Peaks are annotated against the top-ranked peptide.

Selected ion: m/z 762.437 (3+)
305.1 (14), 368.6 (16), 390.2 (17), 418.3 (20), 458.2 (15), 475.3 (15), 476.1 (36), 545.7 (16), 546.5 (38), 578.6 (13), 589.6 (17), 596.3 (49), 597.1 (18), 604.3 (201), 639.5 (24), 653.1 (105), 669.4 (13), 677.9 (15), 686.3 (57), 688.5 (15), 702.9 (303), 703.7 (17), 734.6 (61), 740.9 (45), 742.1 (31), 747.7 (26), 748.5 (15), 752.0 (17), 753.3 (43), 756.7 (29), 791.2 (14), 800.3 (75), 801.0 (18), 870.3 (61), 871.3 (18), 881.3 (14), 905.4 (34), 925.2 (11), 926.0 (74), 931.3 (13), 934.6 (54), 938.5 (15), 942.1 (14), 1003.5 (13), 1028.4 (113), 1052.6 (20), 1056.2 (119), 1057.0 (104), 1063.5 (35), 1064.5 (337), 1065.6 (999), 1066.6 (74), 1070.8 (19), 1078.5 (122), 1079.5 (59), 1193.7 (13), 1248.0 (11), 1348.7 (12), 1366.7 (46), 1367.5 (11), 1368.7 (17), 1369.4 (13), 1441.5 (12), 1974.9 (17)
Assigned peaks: 476.1 y4, 686.3 y6 +PL, 1078.5 y9 +FNM, 870.3 y13^2+, 934.6 y14^2+ +Q, 546.5 b2 +[+304.2071]-LQ, 604.3 b6^2+, 905.4 b11^2+, 1056.2 b14^2+ +TIS, 1064.5 a5, 756.7 precursor-H2O^3+, 1079.5 y9 13C
Suggested sequence: [+304.2071]-LQGGK[+304.2071]DFNMPLTISR
Probability correct: 0.99
Modifications: a TMTpro tag on the N-terminus and a TMTpro tag on K5
Elemental formula: C89[13C]14H171N23[15N]4O28S
From protein: LIM domain-binding protein 3 (LDB3, O75112)
Species: Homo sapiens
Measured neutral mass: 2284.289 Da
Order taken from the database: G3-D6, F7-M9, P10-L11, T12-S14

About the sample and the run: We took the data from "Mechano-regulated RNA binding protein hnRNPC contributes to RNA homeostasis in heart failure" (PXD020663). The origin of the sample is Homo sapiens. The study asks how extracellular matrix remodelling in heart failure changes the RNA-binding protein hnRNPC, its localisation to the sarcomeric Z-disk, and alternative splicing. The proteomics part uses hnRNPC immunoprecipitation and TMT-labelled quantitative proteomics. The proteins had been digested by trypsin. Instrument: Orbitrap Fusion Lumos; fragmentation: CID. The fragment scans are low resolution (about ±0.5 m/z).